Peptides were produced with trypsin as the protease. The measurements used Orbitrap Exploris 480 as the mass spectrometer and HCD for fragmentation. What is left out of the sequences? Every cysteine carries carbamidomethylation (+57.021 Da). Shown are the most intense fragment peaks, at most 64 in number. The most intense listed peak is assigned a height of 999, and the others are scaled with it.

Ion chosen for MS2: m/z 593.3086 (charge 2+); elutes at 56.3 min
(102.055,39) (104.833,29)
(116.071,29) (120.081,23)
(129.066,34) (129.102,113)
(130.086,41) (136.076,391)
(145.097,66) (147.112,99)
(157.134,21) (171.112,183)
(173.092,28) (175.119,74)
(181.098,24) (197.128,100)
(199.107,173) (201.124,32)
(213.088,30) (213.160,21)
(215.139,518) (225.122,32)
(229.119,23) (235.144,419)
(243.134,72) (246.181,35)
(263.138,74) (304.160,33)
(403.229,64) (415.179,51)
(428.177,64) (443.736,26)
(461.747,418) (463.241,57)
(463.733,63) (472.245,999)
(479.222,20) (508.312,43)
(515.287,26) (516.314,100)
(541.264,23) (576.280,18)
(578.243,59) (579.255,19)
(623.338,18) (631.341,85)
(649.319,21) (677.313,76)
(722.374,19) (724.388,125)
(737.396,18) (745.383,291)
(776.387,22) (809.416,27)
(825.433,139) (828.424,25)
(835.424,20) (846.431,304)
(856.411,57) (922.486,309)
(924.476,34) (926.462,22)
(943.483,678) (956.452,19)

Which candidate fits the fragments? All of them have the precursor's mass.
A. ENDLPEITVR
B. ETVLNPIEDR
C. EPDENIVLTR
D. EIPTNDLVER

Answer: D
b and y ions matched in the spectrum: 1 for A, 1 for B, 1 for C and 10 for D.

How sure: 99%
Assigned peaks: y_8²⁺ 472.245, y_8 943.483, a_2 215.139, y_7 846.431, y_6 745.383, internal PT-CO 171.112, internal PT 199.107, y_4 516.314, y_5 631.341, y_1 175.119, b_2 243.134, y_3 403.229, internal PTND 428.177, y_8-NH3²⁺ 463.733, y_8-H2O²⁺ 463.241, a_1 102.055, y_2 304.160, internal DL-CO 201.124, b_2-H2O 225.122, y_7-H2O 828.424, internal PT-H2O 181.098, internal PTNDL 541.264, internal DL 229.119, y_8-NH3 926.462, internal LV 213.160